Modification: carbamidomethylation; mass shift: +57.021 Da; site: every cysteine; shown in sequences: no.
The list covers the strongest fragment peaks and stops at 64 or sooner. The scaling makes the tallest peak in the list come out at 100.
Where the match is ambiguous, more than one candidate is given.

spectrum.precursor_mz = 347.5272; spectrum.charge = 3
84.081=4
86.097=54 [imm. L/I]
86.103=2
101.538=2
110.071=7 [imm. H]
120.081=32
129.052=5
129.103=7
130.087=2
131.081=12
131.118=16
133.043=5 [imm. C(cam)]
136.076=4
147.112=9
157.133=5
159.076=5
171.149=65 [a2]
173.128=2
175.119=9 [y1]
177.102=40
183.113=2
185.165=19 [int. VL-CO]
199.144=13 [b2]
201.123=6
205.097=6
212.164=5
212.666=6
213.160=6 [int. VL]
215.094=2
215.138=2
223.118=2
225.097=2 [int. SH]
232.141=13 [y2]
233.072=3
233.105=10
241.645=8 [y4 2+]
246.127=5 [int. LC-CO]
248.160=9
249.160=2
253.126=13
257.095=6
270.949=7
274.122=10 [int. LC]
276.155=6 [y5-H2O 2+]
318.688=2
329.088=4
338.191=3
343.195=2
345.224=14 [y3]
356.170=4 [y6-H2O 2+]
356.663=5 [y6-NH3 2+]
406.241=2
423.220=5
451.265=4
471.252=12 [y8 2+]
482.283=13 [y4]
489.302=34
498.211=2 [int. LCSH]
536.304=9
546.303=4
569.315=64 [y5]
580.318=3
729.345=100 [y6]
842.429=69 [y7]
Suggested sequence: VVLCSHLGR
Estimated confidence: 0.99
Close rivals: n/a
Modifications: only the fixed ones
Molecular formula: C44H77N15O12S
Error: +0.1 ppm
Bond coverage: 8 of 8
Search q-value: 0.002
Observed mass: 1039.560 Da
Order not fixed by the main ion series: none

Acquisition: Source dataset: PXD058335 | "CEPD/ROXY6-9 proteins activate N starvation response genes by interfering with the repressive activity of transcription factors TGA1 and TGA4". Organism of origin: Arabidopsis thaliana. Roots labeled with 150 µM biotin for 1 h; streptavidin bead enrichment of biotinylated proteins, SDS-PAGE in-gel trypsin digest, C18 StageTip cleanup; nanoLC-MS/MS on Q Exactive HF, DDA top10 HCD. Experimental condition: strain: Col-0; material: root; treatment: biotin 150 µM, 1 h; extract: streptavidin pull-down of biotinylated proteins. Enzyme: trypsin. The instrument in this experiment was Q Exactive HF. Note that fragments of known charge are reported as if singly charged.